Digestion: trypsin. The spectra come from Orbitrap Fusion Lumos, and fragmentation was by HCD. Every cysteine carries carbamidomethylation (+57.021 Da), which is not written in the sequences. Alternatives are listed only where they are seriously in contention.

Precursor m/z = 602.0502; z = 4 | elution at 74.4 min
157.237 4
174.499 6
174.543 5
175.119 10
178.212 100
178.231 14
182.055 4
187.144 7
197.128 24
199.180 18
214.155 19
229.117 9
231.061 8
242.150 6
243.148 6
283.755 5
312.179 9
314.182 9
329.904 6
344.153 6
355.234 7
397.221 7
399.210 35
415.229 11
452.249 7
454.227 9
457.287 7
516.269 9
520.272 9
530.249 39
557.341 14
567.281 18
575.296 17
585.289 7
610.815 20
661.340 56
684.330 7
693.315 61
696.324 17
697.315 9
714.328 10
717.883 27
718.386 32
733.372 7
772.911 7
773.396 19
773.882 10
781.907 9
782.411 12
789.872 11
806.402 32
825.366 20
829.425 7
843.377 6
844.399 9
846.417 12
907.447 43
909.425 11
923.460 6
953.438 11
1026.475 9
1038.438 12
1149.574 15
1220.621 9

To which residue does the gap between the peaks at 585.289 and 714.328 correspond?
The gap equals 129.039 and corresponds to glutamate (E), which has a residue mass of 129.043.

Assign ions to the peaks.
- 175.119: y1 +R
- 312.179: y2 +H
- 399.210: y3 +S
- 530.249: y4 +M
- 693.315: y5 +Y
- 806.402: y6 +L
- 907.447: y7 +T
- 454.227: y7^2+
- 1149.574: y8 +K[+114.0429]
- 575.296: y8^2+
- 1220.621: y9 +A
- 610.815: y9^2+
- 661.340: y10^2+ +T
- 717.883: y11^2+ +L
- 781.907: y12^2+ +Q
- 684.330: y16^3+
- 242.150: b2 +QL
- 355.234: b3 +L
- 585.289: b5 +DD
- 714.328: b6 +E
- 843.377: b7 +E
- 772.911: y12-H2O^2+
- 773.396: y12-NH3^2+
- 452.249: b4-H2O
- 567.281: b5-H2O
- 696.324: b6-H2O
- 697.315: b6-NH3
- 825.366: b7-H2O
- 214.155: a2
- 229.117: int LD
- 231.061: int DD
- 314.182: int AK[+114.0429]
- 397.221: int TAK[+114.0429]-H2O
- 415.229: int TAK[+114.0429]
- 718.386: y11^2+ 13C
- 782.411: y12^2+ 13C

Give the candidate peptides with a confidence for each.
QLLDDEEQLTAK[+114.0429]TLYMSHR
Match probability: 99%

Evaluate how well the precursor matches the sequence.
We calculate m/z 602.0496, so the error is +1.0 ppm.